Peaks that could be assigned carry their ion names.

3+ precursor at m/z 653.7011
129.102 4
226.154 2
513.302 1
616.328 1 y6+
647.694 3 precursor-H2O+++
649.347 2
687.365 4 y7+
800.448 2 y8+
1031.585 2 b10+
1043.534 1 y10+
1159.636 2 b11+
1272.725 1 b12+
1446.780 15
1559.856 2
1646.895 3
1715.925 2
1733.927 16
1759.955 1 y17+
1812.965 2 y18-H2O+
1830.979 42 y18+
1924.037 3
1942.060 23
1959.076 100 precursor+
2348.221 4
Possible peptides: {"KAGGKILTFDQLALDSPKG": "90%"}
PTMs: none
Formula: C88H147N23O27
Calculated mass: 1958.0837 Da
Mass error: -1.1 ppm
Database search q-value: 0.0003
Taxon: Bos taurus
Neutral mass: 1958.081 Da

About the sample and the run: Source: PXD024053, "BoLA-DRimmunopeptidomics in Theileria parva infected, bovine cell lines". The biological source of the sample is Bos taurus. Cell lysis, BoLA-I depletion then BoLA-DR immunoaffinity capture (ILA-21), acid elution, RP-HPLC fractionation with odd/even pooling; nanoLC-MS/MS on PepMap C18, HCD top20 on Orbitrap Fusion Lumos or Q Exactive HF-X. Protease treatment was omitted before the peptides were measured.